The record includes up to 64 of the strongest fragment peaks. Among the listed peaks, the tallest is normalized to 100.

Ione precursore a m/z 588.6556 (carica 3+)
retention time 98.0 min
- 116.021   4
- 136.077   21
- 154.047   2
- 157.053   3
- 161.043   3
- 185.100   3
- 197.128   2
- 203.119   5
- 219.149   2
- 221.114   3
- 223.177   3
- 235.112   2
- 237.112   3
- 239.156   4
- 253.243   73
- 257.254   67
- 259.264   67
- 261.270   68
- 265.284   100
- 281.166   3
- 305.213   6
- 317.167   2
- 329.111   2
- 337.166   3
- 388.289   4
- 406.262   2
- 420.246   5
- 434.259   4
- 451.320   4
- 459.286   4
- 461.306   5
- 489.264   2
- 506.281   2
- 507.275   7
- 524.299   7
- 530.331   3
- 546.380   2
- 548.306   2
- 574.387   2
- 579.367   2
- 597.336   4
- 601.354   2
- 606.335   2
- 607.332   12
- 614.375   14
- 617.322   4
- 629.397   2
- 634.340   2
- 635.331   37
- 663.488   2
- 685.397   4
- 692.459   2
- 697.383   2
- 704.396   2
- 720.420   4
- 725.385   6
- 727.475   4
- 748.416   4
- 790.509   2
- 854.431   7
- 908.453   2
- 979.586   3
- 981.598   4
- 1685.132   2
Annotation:
y(2): 614.375
y(3): 727.475
b(1): 420.246
b(2): 507.275
b(3): 635.331
b(4): 748.416
b(5): 908.453
b(2)-18: 489.264
b(3)-18: 617.322
a(3): 607.332
a(4): 720.420
imm Y: 136.077
cleaved tag: 305.213
Call: [TMTpro]-DSQIC[Carbamidomethyl]ELK[TMTpro]Y - confident, 99%
Calculated mass: 1762.9421 Da
Mass error: +1.6 ppm
Bond coverage: 7 of 8
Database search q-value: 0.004
Neutral mass: 1762.945 Da
Peptide ends: one end was not made by the enzyme

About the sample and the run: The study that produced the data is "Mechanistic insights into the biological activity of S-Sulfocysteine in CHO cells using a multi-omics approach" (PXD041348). The sample analysed here came from Cricetulus griseus. Conditions of this sample: run type: fraction series; strain: CHO-K1 GS; material: cells; extract: tryptic peptides, high pH reversed-phase fraction; fraction: fraction 2. The enzyme used for digestion was trypsin. The measurements were made on timsTOF Pro.